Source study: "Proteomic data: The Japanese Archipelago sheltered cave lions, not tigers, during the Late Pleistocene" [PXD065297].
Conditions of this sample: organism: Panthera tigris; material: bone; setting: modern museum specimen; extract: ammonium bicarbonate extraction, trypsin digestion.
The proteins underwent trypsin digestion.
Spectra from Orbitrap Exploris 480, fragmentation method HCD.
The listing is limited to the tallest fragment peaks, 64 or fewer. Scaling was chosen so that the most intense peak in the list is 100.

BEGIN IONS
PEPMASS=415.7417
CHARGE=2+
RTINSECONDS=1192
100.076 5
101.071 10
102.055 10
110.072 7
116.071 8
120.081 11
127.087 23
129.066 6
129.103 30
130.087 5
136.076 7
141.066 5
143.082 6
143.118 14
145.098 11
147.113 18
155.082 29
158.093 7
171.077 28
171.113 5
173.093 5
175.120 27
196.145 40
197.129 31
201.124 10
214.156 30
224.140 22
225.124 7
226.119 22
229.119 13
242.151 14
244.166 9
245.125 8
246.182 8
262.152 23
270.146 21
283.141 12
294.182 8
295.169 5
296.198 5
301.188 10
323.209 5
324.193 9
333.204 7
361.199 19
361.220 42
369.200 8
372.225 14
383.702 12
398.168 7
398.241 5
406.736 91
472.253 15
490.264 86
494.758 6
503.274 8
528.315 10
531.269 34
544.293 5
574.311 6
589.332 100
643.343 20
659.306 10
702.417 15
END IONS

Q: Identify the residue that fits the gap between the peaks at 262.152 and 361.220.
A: Gap 99.068: valine (V), residue mass 99.068.

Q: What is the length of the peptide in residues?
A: 7 residues.

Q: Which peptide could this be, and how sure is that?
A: QLVEVSR
Estimated probability: 99%
Alternatives: none

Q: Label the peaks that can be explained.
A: 175.120 = y1+, 262.152 = y2+, 361.220 = y3+, 490.264 = y4+, 589.332 = y5+, 295.169 = y5++, 702.417 = y6+, 242.151 = b2+, 158.093 = y1-NH3+, 245.125 = y2-NH3+, 472.253 = y4-H2O+, 224.140 = b2-H2O+, 225.124 = b2-NH3+, 323.209 = b3-H2O+, 324.193 = b3-NH3+, 101.071 = a1+, 214.156 = a2+, 406.736 = prec-H2O++, 201.124 = VE-CO internal, 229.119 = VE internal, 102.055 = immonium E